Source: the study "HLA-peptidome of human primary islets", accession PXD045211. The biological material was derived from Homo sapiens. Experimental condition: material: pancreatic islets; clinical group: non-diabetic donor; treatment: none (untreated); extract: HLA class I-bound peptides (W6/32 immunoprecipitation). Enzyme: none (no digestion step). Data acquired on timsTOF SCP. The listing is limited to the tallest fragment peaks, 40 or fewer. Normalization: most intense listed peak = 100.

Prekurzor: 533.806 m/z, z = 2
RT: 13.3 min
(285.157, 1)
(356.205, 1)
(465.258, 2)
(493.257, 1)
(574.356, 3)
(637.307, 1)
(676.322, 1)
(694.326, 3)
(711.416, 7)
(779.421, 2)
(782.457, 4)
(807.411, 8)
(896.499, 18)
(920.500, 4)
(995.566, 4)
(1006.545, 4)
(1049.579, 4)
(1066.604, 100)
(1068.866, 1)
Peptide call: AVNAHSNILK
Certainty: confident, 99%
Mods: none
Share of listed intensity explained: 93%
Bonds covered: 8 of 9
Taxon: Homo sapiens
Measured neutral mass: 1065.597 Da
Ion assignments:
(285.157, 1) (b3)
(356.205, 1) (?)
(465.258, 2) (a5)
(493.257, 1) (b5)
(574.356, 3) (y5)
(637.307, 1) (?)
(676.322, 1) (b7-H2O)
(694.326, 3) (b7)
(711.416, 7) (y6)
(779.421, 2) (a8)
(782.457, 4) (y7)
(807.411, 8) (b8)
(896.499, 18) (y8)
(920.500, 4) (b9)
(995.566, 4) (y9)
(1006.545, 4) (?)
(1049.579, 4) (?)
(1066.604, 100) (parent)
(1068.866, 1) (?)